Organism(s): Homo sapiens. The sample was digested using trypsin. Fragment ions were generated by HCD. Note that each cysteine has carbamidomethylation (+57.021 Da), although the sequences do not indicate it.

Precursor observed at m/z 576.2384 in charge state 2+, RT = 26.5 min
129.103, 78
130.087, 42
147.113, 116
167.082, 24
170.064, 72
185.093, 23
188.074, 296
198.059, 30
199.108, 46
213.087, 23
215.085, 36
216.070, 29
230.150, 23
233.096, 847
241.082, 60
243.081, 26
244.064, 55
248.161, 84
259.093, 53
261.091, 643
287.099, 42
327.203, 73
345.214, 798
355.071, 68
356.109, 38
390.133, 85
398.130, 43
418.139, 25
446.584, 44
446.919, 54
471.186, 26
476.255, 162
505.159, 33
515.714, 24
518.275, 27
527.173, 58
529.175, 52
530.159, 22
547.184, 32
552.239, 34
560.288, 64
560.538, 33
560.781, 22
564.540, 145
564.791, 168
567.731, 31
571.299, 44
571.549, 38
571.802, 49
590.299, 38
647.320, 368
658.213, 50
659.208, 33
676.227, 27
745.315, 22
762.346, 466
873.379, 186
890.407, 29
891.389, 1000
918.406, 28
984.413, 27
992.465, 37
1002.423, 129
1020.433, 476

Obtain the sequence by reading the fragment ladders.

With m/z 576.2384 and charge 2+, the precursor has a neutral mass of 1150.462 Da.

y fragments, read from the C-terminus, starting with one water and one proton (19.018):
y1 147.113: +128.095 = K
y2 248.161: +101.048 = T
y3 345.214: +97.053 = P
y4 476.255: +131.041 = M
y5 590.299: +114.044 = N
y6 647.320: +57.021 = G
y7 762.346: +115.026 = possibly D
y8 891.389: +129.043 = E
y9 1020.433: +129.044 = E
Final y -> MH+: 131.04 = M

b series | from N-terminus | start H+ (1.007):
b2 261.091: +260.084 = possibly E + M (order not shown)
b3 390.133: +129.042 = E
b4 505.159: +115.026 = possibly D
b6 676.227: +171.068 = possibly G + N (order not shown)

Result: MEE(115.026 Da)GNMPTK, incomplete where a mass is shown.

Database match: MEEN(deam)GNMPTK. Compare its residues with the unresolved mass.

The gap of 115.026 is N(deam), calculated 115.027.
Calculated mass 1150.463 Da; observed 1150.462 Da.

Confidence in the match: 99%
Interpreted peaks: 129.103 = y1-H2O, 130.087 = y1-NH3, 147.113 = y1, 199.108 = internal PT, 230.150 = y2-H2O, 233.096 = a2, 241.082 = internal EE-H2O, 243.081 = b2-H2O, 248.161 = y2, 259.093 = internal EE, 261.091 = b2, 287.099 = internal N(deam)GN, 327.203 = y3-H2O, 345.214 = y3, 390.133 = b3, 418.139 = internal N(deam)GNM, 476.255 = y4, 505.159 = b4, 567.731 = parent-NH3^2, 590.299 = y5, 647.320 = y6, 658.213 = b6-H2O, 676.227 = b6, 745.315 = y7-NH3, 762.346 = y7, 873.379 = y8-H2O, 891.389 = y8, 1002.423 = y9-H2O, 1020.433 = y9